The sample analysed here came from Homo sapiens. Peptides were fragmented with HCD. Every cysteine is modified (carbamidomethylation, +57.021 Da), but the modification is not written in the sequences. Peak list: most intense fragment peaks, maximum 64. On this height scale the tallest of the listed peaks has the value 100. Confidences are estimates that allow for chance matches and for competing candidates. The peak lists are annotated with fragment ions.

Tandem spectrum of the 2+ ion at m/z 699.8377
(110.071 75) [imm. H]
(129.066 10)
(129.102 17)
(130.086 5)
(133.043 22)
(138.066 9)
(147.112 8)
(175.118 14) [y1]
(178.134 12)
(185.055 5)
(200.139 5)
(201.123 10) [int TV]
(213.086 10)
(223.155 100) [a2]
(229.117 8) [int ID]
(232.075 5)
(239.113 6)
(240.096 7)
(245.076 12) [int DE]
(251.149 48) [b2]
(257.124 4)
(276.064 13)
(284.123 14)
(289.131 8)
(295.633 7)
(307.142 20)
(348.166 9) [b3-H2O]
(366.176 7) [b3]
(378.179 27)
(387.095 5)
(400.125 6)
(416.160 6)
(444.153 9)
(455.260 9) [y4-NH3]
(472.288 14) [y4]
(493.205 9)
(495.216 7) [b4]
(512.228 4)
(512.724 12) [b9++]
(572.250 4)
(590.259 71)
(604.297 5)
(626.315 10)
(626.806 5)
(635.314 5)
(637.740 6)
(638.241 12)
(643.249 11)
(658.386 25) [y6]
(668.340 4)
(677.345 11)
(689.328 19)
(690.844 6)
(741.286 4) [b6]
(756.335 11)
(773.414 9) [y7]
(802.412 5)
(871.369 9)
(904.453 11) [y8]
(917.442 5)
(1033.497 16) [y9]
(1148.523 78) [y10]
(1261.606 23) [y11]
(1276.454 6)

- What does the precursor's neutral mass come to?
  1397.661 Da, i.e. (m/z − 1.00728) × 2.

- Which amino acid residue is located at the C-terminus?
  Residue: arginine (R).

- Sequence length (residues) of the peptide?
  Its length is 12 residues.

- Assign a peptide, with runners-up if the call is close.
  {"HIDEMDSVPTVR": "very strong"}
Likely interfering peptide: QQCKDIDECDIVPDACK/3 at m/z 698.64, with y1 147.112, b2 257.124, y2 307.142, y3 378.179, y4 493.205, y5 590.259, y6 689.328, y7 802.412, y8 917.442